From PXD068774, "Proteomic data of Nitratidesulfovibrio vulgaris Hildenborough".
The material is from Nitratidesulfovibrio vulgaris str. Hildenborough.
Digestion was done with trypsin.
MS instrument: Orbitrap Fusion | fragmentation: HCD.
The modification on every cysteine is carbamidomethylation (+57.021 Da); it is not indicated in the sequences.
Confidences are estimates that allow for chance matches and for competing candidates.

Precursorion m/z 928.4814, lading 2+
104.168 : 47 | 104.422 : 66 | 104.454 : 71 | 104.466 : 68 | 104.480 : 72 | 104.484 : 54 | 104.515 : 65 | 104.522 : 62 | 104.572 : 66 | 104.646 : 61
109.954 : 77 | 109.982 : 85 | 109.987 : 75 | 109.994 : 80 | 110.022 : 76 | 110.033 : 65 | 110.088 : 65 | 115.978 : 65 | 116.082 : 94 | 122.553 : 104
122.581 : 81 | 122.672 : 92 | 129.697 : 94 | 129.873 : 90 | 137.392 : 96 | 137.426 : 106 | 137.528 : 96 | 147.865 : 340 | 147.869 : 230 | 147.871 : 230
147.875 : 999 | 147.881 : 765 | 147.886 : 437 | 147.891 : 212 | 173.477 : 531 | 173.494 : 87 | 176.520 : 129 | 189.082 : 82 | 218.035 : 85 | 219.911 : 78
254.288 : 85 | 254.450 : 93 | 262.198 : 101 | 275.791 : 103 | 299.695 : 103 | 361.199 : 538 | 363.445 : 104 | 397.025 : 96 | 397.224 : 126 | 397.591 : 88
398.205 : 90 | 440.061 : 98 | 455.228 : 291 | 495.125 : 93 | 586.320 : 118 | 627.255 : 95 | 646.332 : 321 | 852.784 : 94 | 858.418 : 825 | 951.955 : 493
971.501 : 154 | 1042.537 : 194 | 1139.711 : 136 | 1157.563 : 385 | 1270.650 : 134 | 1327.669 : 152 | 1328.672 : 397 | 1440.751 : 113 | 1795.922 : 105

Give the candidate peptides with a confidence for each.
LSAGSLGIDALPDAVDWR
ID confidence: confident

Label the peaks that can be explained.
m/z 361.199: y2
m/z 398.205: b5-H2O
m/z 586.320: b7
m/z 646.332: y5
m/z 858.418: y7
m/z 971.501: y8
m/z 1042.537: y9
m/z 1157.563: y10
m/z 1270.650: y11
m/z 1327.669: y12
m/z 1440.751: y13

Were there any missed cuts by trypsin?
No site was missed.

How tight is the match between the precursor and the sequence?
Calc. m/z 928.4811, error +0.4 ppm.

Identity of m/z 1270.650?
m/z 1270.650: y11, the last 11 residues (IDALPDAVDWR), charge 1+.

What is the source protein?
PDZ domain protein (DVU_3254, Q726B1), residues 132 to 149.